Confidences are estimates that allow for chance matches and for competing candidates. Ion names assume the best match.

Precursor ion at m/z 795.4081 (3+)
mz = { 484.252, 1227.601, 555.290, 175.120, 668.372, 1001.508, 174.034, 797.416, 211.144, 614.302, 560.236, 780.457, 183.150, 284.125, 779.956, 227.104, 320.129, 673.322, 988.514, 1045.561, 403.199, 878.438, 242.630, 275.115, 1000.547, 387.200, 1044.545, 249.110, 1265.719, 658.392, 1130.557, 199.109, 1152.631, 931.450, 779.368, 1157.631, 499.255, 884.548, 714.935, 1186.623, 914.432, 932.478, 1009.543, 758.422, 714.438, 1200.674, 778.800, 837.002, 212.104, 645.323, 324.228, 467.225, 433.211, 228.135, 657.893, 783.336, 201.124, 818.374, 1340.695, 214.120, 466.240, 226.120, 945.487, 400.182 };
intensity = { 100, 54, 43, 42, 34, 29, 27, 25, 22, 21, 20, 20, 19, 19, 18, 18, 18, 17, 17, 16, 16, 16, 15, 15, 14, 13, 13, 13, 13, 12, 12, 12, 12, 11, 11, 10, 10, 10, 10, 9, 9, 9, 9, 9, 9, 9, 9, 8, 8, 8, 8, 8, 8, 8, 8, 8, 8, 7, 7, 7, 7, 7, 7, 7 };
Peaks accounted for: 175.120 y1, 183.150 int(LP-CO), 199.109 int(PE-CO), 211.144 int(LP), 214.120 int(NV), 227.104 int(PE), 228.135 int(LN), 242.630 y4^2+, 284.125 int(PEG), 320.129 int(VGM[Dioxidation]), 324.228 int(ILP), 387.200 y3, 400.182 b4, 433.211 int(GM[Dioxidation]VL), 466.240 y4-H2O, 467.225 y4-NH3, 484.252 y4, 499.255 b5, 555.290 y5, 560.236 int(PEGFE), 614.302 y11^2+, 668.372 y6, 673.322 int(PEGFEL), 797.416 y7, 818.374 b8, 914.432 b9-NH3, 931.450 b9, 1001.508 y9, 1044.545 b10, 1130.557 y10, 1157.631 b11, 1227.601 y11, 1340.695 y12
Peptide call: GDLNVGM[Dioxidation]VLILPEGFELAPPDR, 0.85
Elemental formula: C106H170N26O34S | Monoisotopic mass: 2383.2093 Da | Matched intensity: 64% | Cleavages seen: 14 of 21 | Source protein: Cytochrome f (petA, P23577) | Location: 98-119 | Species: Chlamydomonas reinhardtii | Neutral mass: 2383.202 Da

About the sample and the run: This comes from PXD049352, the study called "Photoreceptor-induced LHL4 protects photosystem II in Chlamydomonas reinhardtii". Source species: Chlamydomonas reinhardtii. The digestion used trypsin. The mass spectrometer used for acquisition was Orbitrap Exploris 480.